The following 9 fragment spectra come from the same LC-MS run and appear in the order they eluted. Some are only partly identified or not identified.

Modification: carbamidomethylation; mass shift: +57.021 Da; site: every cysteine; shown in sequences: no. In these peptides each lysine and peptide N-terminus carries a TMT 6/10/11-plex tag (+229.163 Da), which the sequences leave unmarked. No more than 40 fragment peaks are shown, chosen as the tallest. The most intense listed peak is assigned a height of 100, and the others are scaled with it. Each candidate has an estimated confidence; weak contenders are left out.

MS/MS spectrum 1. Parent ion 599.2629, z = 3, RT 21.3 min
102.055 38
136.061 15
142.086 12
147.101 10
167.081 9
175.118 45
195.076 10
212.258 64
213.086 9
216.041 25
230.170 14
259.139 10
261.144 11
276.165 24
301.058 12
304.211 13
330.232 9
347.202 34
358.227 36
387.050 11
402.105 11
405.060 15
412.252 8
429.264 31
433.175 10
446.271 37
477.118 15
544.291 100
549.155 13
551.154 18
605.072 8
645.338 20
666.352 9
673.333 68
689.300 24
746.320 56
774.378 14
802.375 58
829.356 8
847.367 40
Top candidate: QADEEM[+15.9949]TGY[+79.9663]VATR [0.99]
Peak assignments: 175.118 is y1; 276.165 is y2; 347.202 is y3; 446.271 is y4; 689.300 is y5; 746.320 is y6; 847.367 is y7; 358.227 is b1; 429.264 is b2; 544.291 is b3; 673.333 is b4; 802.375 is b5; 259.139 is y2-NH3; 829.356 is y7-H2O; 330.232 is a1; 645.338 is a4; 774.378 is a5; 301.058 is internal-GY[+79.9663]; 402.105 is internal-TGY[+79.9663]; 102.055 is Imm-E; 216.041 is Imm-Y(ph); 230.170 is intact tag

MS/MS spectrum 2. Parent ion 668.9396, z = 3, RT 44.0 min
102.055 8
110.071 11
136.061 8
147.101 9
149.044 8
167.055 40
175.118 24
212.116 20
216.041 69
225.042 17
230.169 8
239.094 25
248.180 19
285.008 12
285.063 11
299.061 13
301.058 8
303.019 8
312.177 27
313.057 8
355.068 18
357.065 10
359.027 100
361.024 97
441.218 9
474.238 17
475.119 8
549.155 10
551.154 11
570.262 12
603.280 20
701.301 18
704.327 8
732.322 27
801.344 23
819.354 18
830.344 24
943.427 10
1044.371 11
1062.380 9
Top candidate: EDEESY[+79.9663]IEMEEHR [0.99]
Peak assignments: 175.118 is y1; 312.177 is y2; 441.218 is y3; 570.262 is y4; 701.301 is y5; 830.344 is y6; 943.427 is y7; 474.238 is b2; 603.280 is b3; 732.322 is b4; 819.354 is b5; 1062.380 is b6; 801.344 is b5-H2O; 1044.371 is b6-H2O; 704.327 is a4; 102.055 is Imm-E; 110.071 is Imm-H; 216.041 is Imm-Y(ph); 230.169 is intact tag

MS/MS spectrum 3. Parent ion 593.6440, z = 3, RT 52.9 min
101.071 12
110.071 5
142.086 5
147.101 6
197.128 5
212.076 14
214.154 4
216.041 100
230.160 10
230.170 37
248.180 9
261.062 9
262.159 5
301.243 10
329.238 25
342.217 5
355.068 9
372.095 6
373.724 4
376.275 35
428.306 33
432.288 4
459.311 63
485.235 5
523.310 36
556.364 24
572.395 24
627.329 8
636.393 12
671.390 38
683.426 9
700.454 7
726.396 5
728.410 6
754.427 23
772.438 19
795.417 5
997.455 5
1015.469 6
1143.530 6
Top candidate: VVQDTY[+79.9663]QIM[+15.9949]K [0.99]
Peak assignments: 376.275 is y1; 523.310 is y2; 262.159 is y2++; 636.393 is y3; 329.238 is b1; 428.306 is b2; 556.364 is b3; 671.390 is b4; 772.438 is b5; 1015.469 is b6; 1143.530 is b7; 459.311 is y2-CH4SO; 230.160 is y2-CH4SO++; 572.395 is y3-CH4SO; 700.454 is y4-CH4SO; 754.427 is b5-H2O; 997.455 is b6-H2O; 301.243 is a1; 372.095 is internal-Y[+79.9663]Q; 101.071 is Imm-Q; 216.041 is Imm-Y(ph); 230.170 is intact tag

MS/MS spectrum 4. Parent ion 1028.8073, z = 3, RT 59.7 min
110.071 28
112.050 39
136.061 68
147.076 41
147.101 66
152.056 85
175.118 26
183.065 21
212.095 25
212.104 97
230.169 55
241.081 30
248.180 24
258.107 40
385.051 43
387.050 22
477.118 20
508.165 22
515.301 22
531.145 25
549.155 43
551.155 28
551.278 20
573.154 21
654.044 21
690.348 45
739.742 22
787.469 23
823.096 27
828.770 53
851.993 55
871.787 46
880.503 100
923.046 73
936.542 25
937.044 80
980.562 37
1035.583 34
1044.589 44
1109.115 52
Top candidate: KLEKEEEEGISQES[+79.9663]S[+79.9663]EEEQ [0.85]
Peak assignments: 147.076 is y1; 787.469 is b7++; 851.993 is b8++; 880.503 is b9++; 937.044 is b10++; 980.562 is b11++; 1044.589 is b12++; 1109.115 is b13++; 258.107 is y2-H2O; 1035.583 is b12-H2O++; 230.169 is intact tag

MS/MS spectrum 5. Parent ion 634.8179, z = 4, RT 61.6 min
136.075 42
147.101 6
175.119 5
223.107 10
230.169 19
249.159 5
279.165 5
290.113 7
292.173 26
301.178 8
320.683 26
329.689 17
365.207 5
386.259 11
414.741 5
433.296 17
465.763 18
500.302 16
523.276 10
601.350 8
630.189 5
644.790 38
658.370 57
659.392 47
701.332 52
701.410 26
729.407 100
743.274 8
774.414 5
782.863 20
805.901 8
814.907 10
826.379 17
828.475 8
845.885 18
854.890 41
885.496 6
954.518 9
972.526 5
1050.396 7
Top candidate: GVNTGAVGSYIY[+79.9663]DRDPEGK [0.95]
Peak assignments: 433.296 is y2; 659.392 is y4; 774.414 is y5; 465.763 is y6++; 523.276 is y7++; 644.790 is y8++; 701.332 is y9++; 782.863 is y10++; 826.379 is y11++; 854.890 is y12++; 386.259 is b2; 500.302 is b3; 601.350 is b4; 658.370 is b5; 729.407 is b6; 828.475 is b7; 885.496 is b8; 972.526 is b9; 845.885 is y12-H2O++; 954.518 is b9-H2O; 701.410 is a6; 630.189 is internal-Y[+79.9663]DRD; 136.075 is Imm-Y; 230.169 is intact tag

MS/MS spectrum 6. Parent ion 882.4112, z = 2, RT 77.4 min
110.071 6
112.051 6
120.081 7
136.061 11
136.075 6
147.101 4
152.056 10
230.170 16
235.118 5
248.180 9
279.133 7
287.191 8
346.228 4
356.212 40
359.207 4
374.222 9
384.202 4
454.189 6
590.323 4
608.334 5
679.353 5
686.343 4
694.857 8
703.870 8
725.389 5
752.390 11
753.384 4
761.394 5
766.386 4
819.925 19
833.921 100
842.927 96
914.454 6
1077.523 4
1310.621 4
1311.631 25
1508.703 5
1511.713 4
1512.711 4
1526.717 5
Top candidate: GS[+79.9663]PHYFSPFRPY [0.95]
Peak assignments: 279.133 is y2; 679.353 is y5; 766.386 is y6; 1310.621 is y10; 287.191 is b1; 454.189 is b2; 356.212 is b2-H3PO4; 590.323 is b4-H3PO4; 753.384 is b5-H3PO4; 110.071 is Imm-H; 120.081 is Imm-F; 136.075 is Imm-Y; 230.170 is intact tag

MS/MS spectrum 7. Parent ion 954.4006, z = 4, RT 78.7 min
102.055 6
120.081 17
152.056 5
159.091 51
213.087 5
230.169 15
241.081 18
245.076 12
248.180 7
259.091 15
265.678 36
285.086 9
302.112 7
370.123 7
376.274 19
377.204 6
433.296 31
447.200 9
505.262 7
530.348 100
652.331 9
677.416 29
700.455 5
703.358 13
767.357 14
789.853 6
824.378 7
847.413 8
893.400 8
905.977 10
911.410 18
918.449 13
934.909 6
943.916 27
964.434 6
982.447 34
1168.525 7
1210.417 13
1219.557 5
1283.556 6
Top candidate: M[+15.9949]AGFDGSAWDEEEEEPPDHQYY[+79.9663]NDFPGK [0.50]; else M[+15.9949]AGFDGSAWDEEEEEPPDHQY[+79.9663]YNDFPGK [0.50]
Too few site-determining ions to place the modification firmly.
Peak assignments for the leading candidate: 376.274 is y1; 433.296 is y2; 530.348 is y3; 265.678 is y3++; 677.416 is y4; 943.916 is y13++; 377.204 is b1; 505.262 is b3; 652.331 is b4; 767.357 is b5; 824.378 is b6; 911.410 is b7; 982.447 is b8; 1168.525 is b9; 1283.556 is b10; 934.909 is y13-H2O++; 703.358 is b5-CH4SO; 847.413 is b7-CH4SO; 893.400 is b7-H2O; 918.449 is b8-CH4SO; 964.434 is b8-H2O; 1219.557 is b10-CH4SO; 213.087 is internal-PD; 241.081 is internal-EE-H2O; 245.076 is internal-DE; 259.091 is internal-EE; 302.112 is internal-WD; 447.200 is internal-PPDH; 102.055 is Imm-E; 120.081 is Imm-F; 159.091 is Imm-W; 230.169 is intact tag

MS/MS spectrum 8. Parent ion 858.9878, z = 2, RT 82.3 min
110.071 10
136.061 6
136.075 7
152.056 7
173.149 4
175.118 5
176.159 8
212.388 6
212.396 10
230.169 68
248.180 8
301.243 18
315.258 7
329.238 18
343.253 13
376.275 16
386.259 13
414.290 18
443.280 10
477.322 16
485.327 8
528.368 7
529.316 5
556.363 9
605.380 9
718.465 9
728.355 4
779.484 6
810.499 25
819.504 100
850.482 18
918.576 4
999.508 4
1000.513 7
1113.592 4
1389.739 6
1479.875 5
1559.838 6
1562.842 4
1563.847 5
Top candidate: VGGIY[+79.9663]TVLQTK [0.50]; else VGGIY[+79.9663]TVIQTK [0.50]
Mass alone cannot separate the I and L versions.
Peak assignments for the leading candidate: 376.275 is y1; 477.322 is y2; 605.380 is y3; 718.465 is y4; 918.576 is y6; 329.238 is b1; 386.259 is b2; 443.280 is b3; 556.363 is b4; 999.508 is b7; 301.243 is a1; 528.368 is a4; 136.075 is Imm-Y; 230.169 is intact tag

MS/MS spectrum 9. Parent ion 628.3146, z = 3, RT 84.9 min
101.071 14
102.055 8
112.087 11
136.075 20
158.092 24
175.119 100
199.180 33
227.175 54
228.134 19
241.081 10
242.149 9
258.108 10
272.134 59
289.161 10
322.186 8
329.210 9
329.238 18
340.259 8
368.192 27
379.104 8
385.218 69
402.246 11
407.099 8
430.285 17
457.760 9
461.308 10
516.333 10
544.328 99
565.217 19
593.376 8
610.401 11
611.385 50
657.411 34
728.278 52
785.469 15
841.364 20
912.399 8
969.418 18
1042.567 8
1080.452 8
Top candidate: VTNLQEGAIYY[+79.9663]FR [0.95]
Peak assignments: 175.119 is y1; 322.186 is y2; 565.217 is y3; 728.278 is y4; 841.364 is y5; 912.399 is y6; 969.418 is y7; 329.238 is b1; 430.285 is b2; 544.328 is b3; 657.411 is b4; 785.469 is b5; 1042.567 is b8; 158.092 is y1-NH3; 1080.452 is y8-H2O; 516.333 is a3; 228.134 is internal-NL; 242.149 is internal-LQ; 258.108 is internal-QE; 379.104 is internal-YY[+79.9663]-CO; 407.099 is internal-YY[+79.9663]; 101.071 is Imm-Q; 102.055 is Imm-E; 112.087 is Imm-R-NH3; 136.075 is Imm-Y

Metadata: The sample material stems from Homo sapiens. Proteolysis was carried out with trypsin. Note that fragmentation was by HCD.